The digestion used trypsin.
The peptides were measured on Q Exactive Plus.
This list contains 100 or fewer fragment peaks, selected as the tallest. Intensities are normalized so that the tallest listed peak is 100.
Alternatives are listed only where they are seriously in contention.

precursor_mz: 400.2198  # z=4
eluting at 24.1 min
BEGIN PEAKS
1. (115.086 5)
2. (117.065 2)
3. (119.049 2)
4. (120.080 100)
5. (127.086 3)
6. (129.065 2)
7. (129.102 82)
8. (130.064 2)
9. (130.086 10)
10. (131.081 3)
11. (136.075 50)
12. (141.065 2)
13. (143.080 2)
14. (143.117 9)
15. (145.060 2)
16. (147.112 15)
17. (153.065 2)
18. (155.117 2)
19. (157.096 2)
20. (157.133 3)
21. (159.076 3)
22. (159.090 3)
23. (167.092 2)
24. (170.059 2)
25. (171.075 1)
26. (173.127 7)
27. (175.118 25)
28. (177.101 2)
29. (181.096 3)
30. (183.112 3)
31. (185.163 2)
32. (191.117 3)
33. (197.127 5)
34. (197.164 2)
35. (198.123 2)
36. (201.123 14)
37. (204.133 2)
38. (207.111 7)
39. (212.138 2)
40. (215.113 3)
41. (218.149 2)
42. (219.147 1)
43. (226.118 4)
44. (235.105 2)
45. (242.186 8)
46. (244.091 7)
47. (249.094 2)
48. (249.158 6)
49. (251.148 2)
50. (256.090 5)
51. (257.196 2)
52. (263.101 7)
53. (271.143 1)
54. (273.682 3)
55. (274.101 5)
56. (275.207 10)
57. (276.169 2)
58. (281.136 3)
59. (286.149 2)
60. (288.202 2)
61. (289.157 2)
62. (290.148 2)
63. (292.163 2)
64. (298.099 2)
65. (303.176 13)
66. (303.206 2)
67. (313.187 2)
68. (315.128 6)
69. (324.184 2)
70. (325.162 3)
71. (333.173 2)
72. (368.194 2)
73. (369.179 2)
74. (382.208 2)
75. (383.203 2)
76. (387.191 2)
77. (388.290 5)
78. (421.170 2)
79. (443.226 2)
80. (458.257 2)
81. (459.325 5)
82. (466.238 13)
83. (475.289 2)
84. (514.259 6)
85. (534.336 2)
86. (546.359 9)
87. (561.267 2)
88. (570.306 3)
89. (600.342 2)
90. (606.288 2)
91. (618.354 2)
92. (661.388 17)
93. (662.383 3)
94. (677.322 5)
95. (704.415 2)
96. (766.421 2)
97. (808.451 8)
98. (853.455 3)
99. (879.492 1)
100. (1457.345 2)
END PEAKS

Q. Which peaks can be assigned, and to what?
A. {"y(1)": 147.112, "y(2)": 275.207, "y(3)": 388.290, "y(4)": 459.325, "y(5)": 546.359, "y(5)^2+": 273.682, "y(6)": 661.388, "y(7)": 808.451, "y(8)": 879.492, "y(1)-H2O": 129.102, "y(1)-NH3": 130.086, "y(2)-H2O": 257.196, "b(7)-NH3^2+": 387.191, "b(10)-H2O^2+": 561.267, "a(2)": 249.158, "internal-DSA-H2O": 256.090, "internal-DSA": 274.101, "internal-AAF": 290.148, "internal-DQA": 315.128, "internal-AFDS": 421.170, "internal-KDQA": 443.226, "imm(F)": 120.080, "imm(Y)": 136.075}

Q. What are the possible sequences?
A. IYKDQAAFDSALKK
Assignment confidence: 99%
Alternatives: none

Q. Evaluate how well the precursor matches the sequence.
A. The deviation from the calculated m/z of 400.2201 is -0.7 ppm.

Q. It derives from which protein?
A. ABM domain-containing protein (PHATRDRAFT_42523, B7FRK6), residues 278 to 291.

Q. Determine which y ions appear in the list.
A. y1, y2, y3, y4, y5, y6, y7 and y8.

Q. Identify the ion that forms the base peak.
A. The signal at m/z 120.080 corresponds to imm(F), namely the immonium ion of phenylalanine.